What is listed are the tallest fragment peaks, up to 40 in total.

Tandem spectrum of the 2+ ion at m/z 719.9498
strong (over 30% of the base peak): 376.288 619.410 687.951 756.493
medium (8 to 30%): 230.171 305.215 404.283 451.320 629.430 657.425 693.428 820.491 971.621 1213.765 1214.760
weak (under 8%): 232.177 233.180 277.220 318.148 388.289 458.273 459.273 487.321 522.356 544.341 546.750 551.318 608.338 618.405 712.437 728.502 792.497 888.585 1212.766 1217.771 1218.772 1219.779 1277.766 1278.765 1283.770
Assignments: [(451.320, "y1 +K[TMTpro]"), (522.356, "y2 +A"), (619.410, "y3 +P"), (888.585, "y6 +GLV"), (404.283, "b1 +[TMTpro]-V"), (551.318, "b2 +M[Oxidation]"), (608.338, "b3 +G"), (820.491, "b5 +LV"), (971.621, "y7-CH4SO"), (487.321, "b2-CH4SO"), (544.341, "b3-CH4SO"), (657.425, "b4-CH4SO"), (756.493, "b5-CH4SO"), (376.288, "a1"), (792.497, "a5"), (687.951, "precursor-CH4SO 2+"), (318.148, "int(M[Oxidation]GL)"), (305.215, "intact tag")]
Proposed peptide: [TMTpro]-VM[Oxidation]GLVPAK[TMTpro] 99%
Molecular formula: C53[13C]14H117N11[15N]4O16S
Precursor error: -1.7 ppm
Bonds covered: 6 of 7
Residues whose order the peaks leave open: L4-V5

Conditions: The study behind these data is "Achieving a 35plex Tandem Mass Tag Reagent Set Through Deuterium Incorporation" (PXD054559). The sample was taken from Homo sapiens. Experimental condition: material: cells. Proteolytic enzyme: trypsin. Which fragmentation method? HCD.